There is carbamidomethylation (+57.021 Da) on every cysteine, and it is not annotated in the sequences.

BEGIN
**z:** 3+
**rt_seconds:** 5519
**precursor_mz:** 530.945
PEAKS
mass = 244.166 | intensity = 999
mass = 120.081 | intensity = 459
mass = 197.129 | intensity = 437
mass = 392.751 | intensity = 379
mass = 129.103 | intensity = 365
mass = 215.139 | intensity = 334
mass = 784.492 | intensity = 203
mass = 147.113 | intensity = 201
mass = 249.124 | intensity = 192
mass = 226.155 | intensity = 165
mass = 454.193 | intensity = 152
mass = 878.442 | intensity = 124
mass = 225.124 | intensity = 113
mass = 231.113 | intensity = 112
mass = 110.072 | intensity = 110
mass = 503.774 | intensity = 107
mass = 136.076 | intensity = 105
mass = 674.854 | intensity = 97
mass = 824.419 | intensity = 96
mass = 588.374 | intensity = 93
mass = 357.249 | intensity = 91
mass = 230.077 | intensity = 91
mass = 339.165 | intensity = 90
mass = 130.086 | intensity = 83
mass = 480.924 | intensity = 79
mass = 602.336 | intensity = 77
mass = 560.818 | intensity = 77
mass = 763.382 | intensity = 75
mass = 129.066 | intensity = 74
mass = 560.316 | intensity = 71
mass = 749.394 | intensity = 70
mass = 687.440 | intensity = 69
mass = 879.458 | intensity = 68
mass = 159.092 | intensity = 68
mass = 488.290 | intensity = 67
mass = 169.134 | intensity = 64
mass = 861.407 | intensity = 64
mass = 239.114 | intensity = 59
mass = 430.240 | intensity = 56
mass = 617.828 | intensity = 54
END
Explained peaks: 147.113 (y1 +K) | 244.166 (y2 +P) | 357.249 (y3 +I) | 488.290 (y4 +M) | 602.336 (y5 +N) | 749.394 (y6 +F) | 878.442 (y7 +E) | 503.774 (y8^2 +K) | 560.316 (y9^2 +L) | 617.828 (y10^2 +D) | 674.854 (y11^2 +N) | 129.103 (y1-H2O) | 130.086 (y1-NH3) | 226.155 (y2-H2O) | 225.124 (b2-H2O) | 339.165 (b3-H2O) | 454.193 (b4-H2O) | 824.419 (b7-H2O) | 215.139 (a2) | 230.077 (int(ND)) | 120.081 (immonium F) | 560.818 (y9^2+i)
Best hit: ELNDLKEFNMIPK (confidence 0.99)
Modifications: none; Calculated monoisotopic mass: 1589.8123 Da; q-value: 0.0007; From protein: RNA polymerase-associated protein CTR9 (CTR9, P89105); Location: 862-874; Measured neutral mass: 1589.813 Da

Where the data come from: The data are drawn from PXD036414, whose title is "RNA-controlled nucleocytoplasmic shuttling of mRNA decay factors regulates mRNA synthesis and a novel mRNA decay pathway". Species of origin: Saccharomyces cerevisiae. Recorded for this sample: treatment: anti-FLAG pull-down (bait Xrn1-FLAG); extract: SDS-PAGE in-gel tryptic digest. Protein cleavage by trypsin. Spectra were acquired by HCD fragmentation; the instrument was Q Exactive.